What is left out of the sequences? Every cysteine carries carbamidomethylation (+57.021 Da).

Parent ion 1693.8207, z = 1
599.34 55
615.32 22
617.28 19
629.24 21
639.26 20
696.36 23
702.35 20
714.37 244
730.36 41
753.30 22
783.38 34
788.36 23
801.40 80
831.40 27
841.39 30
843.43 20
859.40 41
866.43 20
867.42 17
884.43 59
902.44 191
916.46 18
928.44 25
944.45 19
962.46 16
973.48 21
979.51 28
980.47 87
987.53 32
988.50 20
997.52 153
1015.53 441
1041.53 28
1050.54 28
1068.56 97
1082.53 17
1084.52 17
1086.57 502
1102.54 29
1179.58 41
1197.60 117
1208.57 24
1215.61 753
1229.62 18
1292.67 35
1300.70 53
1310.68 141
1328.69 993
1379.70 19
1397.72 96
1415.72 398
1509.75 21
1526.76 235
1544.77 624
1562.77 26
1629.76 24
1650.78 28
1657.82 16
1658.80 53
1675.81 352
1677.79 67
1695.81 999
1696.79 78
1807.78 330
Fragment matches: 980.47 -> y9, 1208.57 -> y11 +LD, 599.34 -> b5, 714.37 -> b6 +D, 801.40 -> b7 +S, 902.44 -> b8 +T, 1015.53 -> b9 +L, 1086.57 -> b10 +A, 1215.61 -> b11 +E, 1328.69 -> b12 +L, 1415.72 -> b13 +S, 1544.77 -> b14 +E, 783.38 -> b7-H2O, 884.43 -> b8-H2O, 997.52 -> b9-H2O, 1068.56 -> b10-H2O, 1197.60 -> b11-H2O, 1310.68 -> b12-H2O, 1397.72 -> b13-H2O, 1526.76 -> b14-H2O, 1300.70 -> a12, 1675.81 -> precursor-H2O
Call: VKEELDSTLAELSEM - firm
Mods: none
Mass error: +0.4 ppm
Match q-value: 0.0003
Observed mass: 1692.813 Da

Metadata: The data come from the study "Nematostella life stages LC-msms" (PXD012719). The material is from Nematostella vectensis. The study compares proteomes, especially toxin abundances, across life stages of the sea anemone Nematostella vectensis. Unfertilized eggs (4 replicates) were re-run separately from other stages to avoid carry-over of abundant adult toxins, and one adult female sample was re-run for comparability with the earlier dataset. Enzyme used for proteolysis: trypsin. The experiment used Q Exactive as its mass spectrometer. The software merged each recognised isotope cluster into one peak at charge 1.